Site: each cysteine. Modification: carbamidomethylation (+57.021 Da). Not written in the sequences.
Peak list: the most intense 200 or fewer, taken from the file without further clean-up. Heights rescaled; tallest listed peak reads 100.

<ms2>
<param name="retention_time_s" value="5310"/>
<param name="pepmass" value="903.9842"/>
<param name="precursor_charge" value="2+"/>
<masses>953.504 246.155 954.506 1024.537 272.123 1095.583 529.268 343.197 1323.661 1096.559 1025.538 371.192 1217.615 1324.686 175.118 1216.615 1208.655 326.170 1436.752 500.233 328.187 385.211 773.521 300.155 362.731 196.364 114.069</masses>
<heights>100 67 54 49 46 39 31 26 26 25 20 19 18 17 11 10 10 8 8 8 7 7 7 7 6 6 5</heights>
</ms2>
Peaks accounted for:
  175.118 y1
  246.155 y2
  529.268 y5
  953.504 y9
  1024.537 y10
  1095.583 y11
  1208.655 y12
  1436.752 y14
  272.123 b3
  371.192 b4
  343.197 a4
  300.155 internal DLA
  326.170 internal PEV
  328.187 internal DVI
  954.506 y9 isotope
  1025.538 y10 isotope
First choice: VGDVIDLAAPEVVPADAR
Certainty: high
Precursor mass error: +0.8 ppm
Share of listed intensity explained: 79%
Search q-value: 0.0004
Observed mass: 1805.954 Da
Residues the ladder does not order: V1-D3, I5-D6, P10-V13, P14-D16

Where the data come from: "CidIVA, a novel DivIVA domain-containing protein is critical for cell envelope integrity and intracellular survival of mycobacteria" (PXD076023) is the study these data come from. Cleaved with trypsin. Fragmentation: HCD; instrument: orbitrap.